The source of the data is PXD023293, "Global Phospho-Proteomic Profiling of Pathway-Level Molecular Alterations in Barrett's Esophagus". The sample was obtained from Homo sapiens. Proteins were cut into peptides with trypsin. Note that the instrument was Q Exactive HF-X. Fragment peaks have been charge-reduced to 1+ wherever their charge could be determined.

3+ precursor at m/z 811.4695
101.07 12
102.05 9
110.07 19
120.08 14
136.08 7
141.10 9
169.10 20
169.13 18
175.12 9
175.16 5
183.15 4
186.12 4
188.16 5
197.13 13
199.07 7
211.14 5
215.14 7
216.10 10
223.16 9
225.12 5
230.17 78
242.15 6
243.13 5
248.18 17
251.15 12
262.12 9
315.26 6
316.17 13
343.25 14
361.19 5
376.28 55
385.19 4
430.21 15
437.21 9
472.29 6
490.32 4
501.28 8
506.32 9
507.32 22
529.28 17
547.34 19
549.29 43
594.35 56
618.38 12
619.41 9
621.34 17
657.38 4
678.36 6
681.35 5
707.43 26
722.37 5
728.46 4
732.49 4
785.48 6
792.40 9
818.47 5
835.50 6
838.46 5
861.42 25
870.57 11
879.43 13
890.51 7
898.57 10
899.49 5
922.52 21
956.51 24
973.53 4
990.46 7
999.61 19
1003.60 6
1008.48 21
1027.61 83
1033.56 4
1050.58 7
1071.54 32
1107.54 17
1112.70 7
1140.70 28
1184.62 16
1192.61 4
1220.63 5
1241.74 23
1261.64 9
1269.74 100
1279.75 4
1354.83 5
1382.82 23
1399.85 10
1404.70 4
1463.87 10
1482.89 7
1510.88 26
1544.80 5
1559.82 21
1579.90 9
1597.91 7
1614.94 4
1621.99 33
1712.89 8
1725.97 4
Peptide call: [+229.1629]-RTLQGLEIELQSQLSMK[+229.1629]
Confidence: favoured
Close rivals: [+229.1629]-RTIQGLEIELQSQLSMK[+229.1629] - outside chance
The I/L forms fit the peaks equally well.
Neutral mass: 2431.387 Da
Fragment annotation (top candidate): 1269.74 b9, 1027.61 b7, 230.17 intact tag, 594.35 y3, 376.28 y1, 1140.70 b8, 707.43 y4, 1510.88 b11, 1241.74 a9, 1382.82 b10, 507.32 y2, 922.52 y6, 999.61 a7, 101.07 Q immonium, 870.57 a6, 898.57 b6, 1579.90 b12-H2O, 102.05 E immonium, 1112.70 a8, 1050.58 y7, 1482.89 a11, 1597.91 b12, 835.50 y5, 785.48 b5, 1354.83 a10, 818.47 y5-NH3, 728.46 b4, 1033.56 y7-NH3, 1725.97 b13